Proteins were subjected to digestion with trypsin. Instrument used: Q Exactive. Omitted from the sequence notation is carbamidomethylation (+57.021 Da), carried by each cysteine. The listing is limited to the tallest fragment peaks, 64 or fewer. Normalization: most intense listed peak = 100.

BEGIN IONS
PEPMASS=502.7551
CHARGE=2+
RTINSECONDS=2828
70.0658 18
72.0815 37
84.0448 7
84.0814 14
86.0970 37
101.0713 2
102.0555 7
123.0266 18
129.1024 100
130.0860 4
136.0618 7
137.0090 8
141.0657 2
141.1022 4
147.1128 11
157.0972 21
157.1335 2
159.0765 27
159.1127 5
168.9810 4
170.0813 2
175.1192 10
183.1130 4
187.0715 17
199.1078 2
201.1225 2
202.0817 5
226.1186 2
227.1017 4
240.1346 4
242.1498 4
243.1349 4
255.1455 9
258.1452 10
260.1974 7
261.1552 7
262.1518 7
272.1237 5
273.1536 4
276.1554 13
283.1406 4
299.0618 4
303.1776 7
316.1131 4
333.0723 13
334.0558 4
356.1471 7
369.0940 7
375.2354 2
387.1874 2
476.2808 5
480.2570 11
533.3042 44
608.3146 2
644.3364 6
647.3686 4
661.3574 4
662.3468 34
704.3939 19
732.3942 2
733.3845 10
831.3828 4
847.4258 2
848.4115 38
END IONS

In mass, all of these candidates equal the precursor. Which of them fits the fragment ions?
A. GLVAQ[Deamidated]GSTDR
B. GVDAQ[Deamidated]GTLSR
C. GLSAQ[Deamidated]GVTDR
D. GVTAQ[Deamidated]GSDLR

B, sequence GVDAQ[Deamidated]GTLSR.

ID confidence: high
Assignments: 175.1192: y1, 262.1518: y2, 375.2354: y3, 476.2808: y4, 533.3042: y5, 662.3468: y6, 733.3845: y7, 848.4115: y8, 157.0972: b2, 272.1237: b3, 644.3364: y6-H2O, 831.3828: y8-NH3, 129.1024: a2, 141.0657: int GT-H2O, 159.0765: int GT, 183.1130: int LS-H2O, 187.0715: int DA, 201.1225: int LS, 316.1131: int DAQ[Deamidated], 72.0815: immonium V, 86.0970: immonium L/I